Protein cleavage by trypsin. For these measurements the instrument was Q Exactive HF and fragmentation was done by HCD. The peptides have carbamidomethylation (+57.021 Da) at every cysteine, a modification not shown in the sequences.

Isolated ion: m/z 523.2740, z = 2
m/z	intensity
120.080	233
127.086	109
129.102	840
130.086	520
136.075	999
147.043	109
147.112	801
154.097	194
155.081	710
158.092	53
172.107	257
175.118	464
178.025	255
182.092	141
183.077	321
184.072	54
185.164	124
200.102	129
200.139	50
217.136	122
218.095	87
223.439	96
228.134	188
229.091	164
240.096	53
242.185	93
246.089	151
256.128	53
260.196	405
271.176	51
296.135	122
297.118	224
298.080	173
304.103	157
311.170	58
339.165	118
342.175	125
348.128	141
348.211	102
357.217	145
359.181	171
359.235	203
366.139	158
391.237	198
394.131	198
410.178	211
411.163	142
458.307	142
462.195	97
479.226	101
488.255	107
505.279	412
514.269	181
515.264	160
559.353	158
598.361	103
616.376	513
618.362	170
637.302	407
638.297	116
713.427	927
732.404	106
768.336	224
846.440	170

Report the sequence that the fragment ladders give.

The 2+ precursor ion, m/z 523.2740, has neutral mass 1044.533 Da.

y fragments, read from the C-terminus, starting with one water and one proton (19.018):
y1 147.112: +128.094 = K
y2 260.196: +113.084 = L/I
y3 391.237: +131.041 = M
y4 505.279: +114.042 = N
y5 618.362: +113.083 = L/I
y6 732.404: +114.042 = N
y7 846.440: +114.036 = N
Delta (MH+ - last y): 199.10 = a gap, perhaps A + Q

These singly charged ions give only part of the sequence: [199.10]NNLNMLK. Each L may be isoleucine.

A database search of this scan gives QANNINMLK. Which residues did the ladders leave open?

199.10: QA, 199.096 by calculation
Peptide mass: 1044.539 Da (calculated).

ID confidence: 0.99
Annotation:
  147.11 y_1
  260.20 y_2
  391.24 y_3
  505.28 y_4
  618.36 y_5
  732.40 y_6
  846.44 y_7
  200.10 b_2
  129.10 y_1-H2O
  130.09 y_1-NH3
  242.19 y_2-H2O
  488.26 y_4-NH3
  182.09 b_2-H2O
  183.08 b_2-NH3
  296.14 b_3-H2O
  297.12 b_3-NH3
  410.18 b_4-H2O
  411.16 b_4-NH3
  637.30 b_6-H2O
  768.34 b_7-H2O
  172.11 a_2
  514.27 precursor-H2O++
  342.18 int NNI